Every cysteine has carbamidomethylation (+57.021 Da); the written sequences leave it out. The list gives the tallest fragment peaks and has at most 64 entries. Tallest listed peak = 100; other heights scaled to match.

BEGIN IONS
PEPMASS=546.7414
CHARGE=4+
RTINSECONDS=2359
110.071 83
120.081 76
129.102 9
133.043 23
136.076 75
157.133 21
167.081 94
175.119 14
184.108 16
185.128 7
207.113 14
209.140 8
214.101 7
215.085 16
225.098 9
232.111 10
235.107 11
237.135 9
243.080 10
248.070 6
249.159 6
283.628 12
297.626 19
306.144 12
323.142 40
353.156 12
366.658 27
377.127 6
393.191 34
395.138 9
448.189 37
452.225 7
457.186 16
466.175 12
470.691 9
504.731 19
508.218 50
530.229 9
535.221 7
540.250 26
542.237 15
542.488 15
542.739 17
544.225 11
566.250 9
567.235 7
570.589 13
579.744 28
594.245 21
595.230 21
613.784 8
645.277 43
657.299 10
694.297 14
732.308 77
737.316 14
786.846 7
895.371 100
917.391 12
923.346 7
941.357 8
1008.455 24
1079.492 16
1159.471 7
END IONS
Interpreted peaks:
  110.071 immonium H
  120.081 immonium F
  133.043 immonium C(cam)
  136.076 immonium Y
  157.133 int AI-CO
  175.119 y1
  185.128 int AI
  207.113 int SF-CO
  209.140 int HV-CO
  225.098 int SH
  232.111 a2
  235.107 int SF
  237.135 int HV
  243.080 b2-NH3
  248.070 int CS
  297.626 b5-H2O^2+
  306.144 int SFA
  323.142 y5^2+
  353.156 int SQH
  366.658 y6^2+
  377.127 int CSF-H2O
  393.191 y3
  395.138 int CSF
  448.189 y7^2+
  452.225 int SQHV
  457.186 b4-H2O
  466.175 int CSFA
  470.691 b8-H2O^2+
  504.731 y8^2+
  508.218 y4
  540.250 y9^2+
  542.237 precursor-H2O^4+
  542.488 precursor-NH3^4+
  542.739 precursor-NH3^4+ iso1
  544.225 b9-H2O^2+
  570.589 y14^3+
  579.744 b10-H2O^2+
  594.245 b5-H2O
  595.230 b5-NH3
  613.784 y10^2+
  645.277 y5
  657.299 y11^2+
  694.297 b6-NH3
  732.308 y6
  737.316 y12^2+
  786.846 y13^2+
  895.371 y7
  941.357 b8-NH3
  1008.455 y8
  1079.492 y9
  1159.471 b10-NH3
Best candidate: QMSQHVCSFAIYSHDMSR
Confidence: high
Other contenders: nothing close
Elemental formula: C91H138N28O29S3
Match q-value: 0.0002
From protein: Uncharacterized protein (LOC100305847, C6SWV3)
Taxon: Glycine max

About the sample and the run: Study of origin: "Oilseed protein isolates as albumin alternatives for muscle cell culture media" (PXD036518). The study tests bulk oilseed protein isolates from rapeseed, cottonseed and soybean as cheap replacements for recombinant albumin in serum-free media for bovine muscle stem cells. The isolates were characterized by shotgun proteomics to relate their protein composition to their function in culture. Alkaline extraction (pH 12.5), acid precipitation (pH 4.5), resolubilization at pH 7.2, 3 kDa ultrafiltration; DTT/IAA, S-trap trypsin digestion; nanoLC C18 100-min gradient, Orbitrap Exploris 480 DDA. The sample: organism: Glycine max; material: soybean protein isolate; extract: alkaline extraction, acid precipitation, soluble at pH 7.2, ultrafiltration 3 kDa. Proteins were proteolysed with trypsin. Acquisition: HCD on Orbitrap Exploris 480.